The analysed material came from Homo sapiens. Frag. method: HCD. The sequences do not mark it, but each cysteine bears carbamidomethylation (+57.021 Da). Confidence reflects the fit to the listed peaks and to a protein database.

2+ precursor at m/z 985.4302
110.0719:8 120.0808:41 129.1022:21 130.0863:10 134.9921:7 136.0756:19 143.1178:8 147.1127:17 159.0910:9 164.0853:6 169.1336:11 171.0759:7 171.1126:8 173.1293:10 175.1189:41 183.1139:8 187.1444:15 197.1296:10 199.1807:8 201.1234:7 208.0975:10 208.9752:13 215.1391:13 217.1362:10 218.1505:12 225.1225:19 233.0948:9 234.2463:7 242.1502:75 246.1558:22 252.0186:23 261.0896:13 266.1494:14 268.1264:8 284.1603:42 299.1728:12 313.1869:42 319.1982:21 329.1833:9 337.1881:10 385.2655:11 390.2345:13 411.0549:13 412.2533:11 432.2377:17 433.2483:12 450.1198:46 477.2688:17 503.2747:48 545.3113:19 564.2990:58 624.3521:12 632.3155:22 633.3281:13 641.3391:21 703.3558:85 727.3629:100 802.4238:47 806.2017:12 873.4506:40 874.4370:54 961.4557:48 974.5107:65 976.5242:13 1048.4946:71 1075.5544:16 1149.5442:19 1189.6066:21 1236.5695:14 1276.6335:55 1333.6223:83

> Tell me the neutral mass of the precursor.
The expression (m/z − 1.00728) × 2 evaluates to 1968.846 Da.

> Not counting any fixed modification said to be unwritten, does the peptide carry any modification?
Affirmative: oxidation on M2.

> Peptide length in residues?
18 amino acid residues.

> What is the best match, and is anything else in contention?
IM(ox)ESCPSTSSFYSSATAK [secure, 99%]

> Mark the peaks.
120.0808,Imm-F
129.1022,y1-H2O
130.0863,y1-NH3
136.0756,Imm-Y
147.1127,y1
197.1296,b2-CH4SO
201.1234,y2-NH3
218.1505,y2
319.1982,y3
390.2345,y4
477.2688,y5
564.2990,y6
727.3629,y7
874.4370,y8
961.4557,y9
1048.4946,y10
1149.5442,y11
1236.5695,y12
1333.6223,y13

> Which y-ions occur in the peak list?
y1, y2, y3, y4, y5, y6, y7, y8, y9, y10, y11, y12 and y13.